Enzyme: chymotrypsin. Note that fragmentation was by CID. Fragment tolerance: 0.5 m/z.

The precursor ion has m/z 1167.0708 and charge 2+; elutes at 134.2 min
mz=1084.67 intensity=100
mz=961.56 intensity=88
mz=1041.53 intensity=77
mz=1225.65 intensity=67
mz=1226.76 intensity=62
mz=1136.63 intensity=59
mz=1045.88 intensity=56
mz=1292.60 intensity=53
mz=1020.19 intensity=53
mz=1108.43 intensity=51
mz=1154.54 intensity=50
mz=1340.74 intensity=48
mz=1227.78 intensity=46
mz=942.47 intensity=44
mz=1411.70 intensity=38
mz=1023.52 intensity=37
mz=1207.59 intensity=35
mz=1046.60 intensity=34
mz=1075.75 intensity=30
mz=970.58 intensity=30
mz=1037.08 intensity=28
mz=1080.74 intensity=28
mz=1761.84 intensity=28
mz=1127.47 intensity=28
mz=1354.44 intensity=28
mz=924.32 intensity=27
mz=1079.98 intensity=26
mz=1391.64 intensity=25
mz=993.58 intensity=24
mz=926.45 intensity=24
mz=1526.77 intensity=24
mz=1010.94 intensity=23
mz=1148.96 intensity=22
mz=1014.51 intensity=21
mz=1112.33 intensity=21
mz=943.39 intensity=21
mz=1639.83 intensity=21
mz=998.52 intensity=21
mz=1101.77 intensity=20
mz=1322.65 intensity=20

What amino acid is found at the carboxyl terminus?
That is phenylalanine (F).

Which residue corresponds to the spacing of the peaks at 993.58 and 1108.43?
Gap: 114.85 | Match: aspartate (D) | Residue mass: 115.03

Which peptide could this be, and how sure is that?
- ELGGKSPC[Carbamidomethyl]IVLADADLDNAVEF - 99%

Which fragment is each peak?
* 1084.67 = b21^2
* 1041.53 = b10
* 1225.65 = b12
* 1226.76 = b12+i
* 1136.63 = b11-H2O
* 1045.88 = y20^2
* 1292.60 = y12
* 1020.19 = b20^2
* 1108.43 = y10
* 1154.54 = b11
* 1340.74 = b13
* 942.47 = b9
* 1411.70 = b14
* 1023.52 = b10-H2O
* 970.58 = b19^2
* 1037.08 = y20-H2O^2
* 1761.84 = y16
* 924.32 = b9-H2O
* 1391.64 = y13
* 993.58 = y9
* 1526.77 = b15
* 943.39 = b9+i
* 1639.83 = b16
* 1322.65 = b13-H2O

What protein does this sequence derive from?
Aldehyde dehydrogenase 1A1 (ALDH1A1, P00352), residues 269 to 290.

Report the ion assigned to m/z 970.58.
What appears at m/z 970.58 is b19^2, namely the first 19 residues (ELGGKSPCIVLADADLDNA), charge 2+.

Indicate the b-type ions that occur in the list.
b9, b10, b11, b12, b13, b14, b15, b16, b19, b20 and b21.